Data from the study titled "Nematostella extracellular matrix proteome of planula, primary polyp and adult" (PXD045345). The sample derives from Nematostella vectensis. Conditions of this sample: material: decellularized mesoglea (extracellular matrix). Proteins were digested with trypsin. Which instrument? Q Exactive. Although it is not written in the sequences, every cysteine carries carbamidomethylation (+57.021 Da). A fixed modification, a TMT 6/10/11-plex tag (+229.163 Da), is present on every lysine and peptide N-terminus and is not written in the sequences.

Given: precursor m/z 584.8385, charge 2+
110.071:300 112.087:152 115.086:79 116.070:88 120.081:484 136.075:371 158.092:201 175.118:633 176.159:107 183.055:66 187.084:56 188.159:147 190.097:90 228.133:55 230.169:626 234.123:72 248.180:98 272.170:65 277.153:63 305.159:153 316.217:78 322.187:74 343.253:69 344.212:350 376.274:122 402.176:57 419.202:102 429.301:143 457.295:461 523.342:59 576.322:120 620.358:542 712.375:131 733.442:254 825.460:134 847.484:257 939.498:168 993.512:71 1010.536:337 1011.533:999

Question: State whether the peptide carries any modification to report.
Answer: None to report.

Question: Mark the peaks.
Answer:
  112.09 imm. R-17
  120.08 imm. F
  136.08 imm. Y
  158.09 y1-17
  175.12 y1
  228.13 internal-LN
  230.17 cleaved tag
  277.15 internal-IY
  305.16 y2-17
  316.22 a1
  322.19 y2
  344.21 b1
  419.20 y3-17
  429.30 a2
  457.30 b2
  576.32 prec-17^2
  620.36 b3
  712.38 y5
  733.44 b4
  825.46 y6
  847.48 b5

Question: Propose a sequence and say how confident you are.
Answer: NIYLNFR (confident)